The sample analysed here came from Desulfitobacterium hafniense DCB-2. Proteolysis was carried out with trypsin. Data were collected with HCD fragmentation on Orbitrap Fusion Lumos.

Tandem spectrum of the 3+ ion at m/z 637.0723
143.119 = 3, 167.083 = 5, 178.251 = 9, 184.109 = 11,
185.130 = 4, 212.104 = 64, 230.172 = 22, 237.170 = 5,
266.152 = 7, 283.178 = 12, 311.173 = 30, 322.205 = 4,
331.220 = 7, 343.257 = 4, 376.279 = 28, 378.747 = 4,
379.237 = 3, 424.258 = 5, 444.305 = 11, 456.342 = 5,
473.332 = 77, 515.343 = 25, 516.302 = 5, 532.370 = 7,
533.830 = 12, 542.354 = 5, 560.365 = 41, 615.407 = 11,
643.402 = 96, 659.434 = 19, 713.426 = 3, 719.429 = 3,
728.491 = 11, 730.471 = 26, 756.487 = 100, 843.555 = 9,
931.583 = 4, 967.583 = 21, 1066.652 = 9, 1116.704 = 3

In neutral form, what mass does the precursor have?
Take the m/z, subtract 1.00728, multiply what remains by 3, and you get 1908.195 Da.

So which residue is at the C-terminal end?
Lysine, i.e. K.

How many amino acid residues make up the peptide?
14 residues long.

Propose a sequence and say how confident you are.
[TMT6plex]-TIAQIPNVIAVSPK[TMT6plex] (confidence 0.99)

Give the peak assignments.
y1 = 376.28, y2 = 473.33, y2^2 = 237.17, y3 = 560.37, y4 = 659.43, y5 = 730.47, y6 = 843.56, b1 = 331.22, b2 = 444.31, b3 = 515.34, b4 = 643.40, b5 = 756.49, b7 = 967.58, b8 = 1066.65, y3-H2O = 542.35, a4 = 615.41, a5 = 728.49, int(PN-CO) = 184.11, int(IA) = 185.13, int(PN) = 212.10, int(PNV) = 311.17, int(IPNV) = 424.26, whole tag = 230.17

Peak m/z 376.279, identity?
The peak at m/z 376.279 is assigned to y1, which represents the last residue (K), charge 1+.

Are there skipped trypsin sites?
Zero missed sites.

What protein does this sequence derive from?
ABC transporter permease (Dhaf_0490, B8FU08), residues 83 to 96.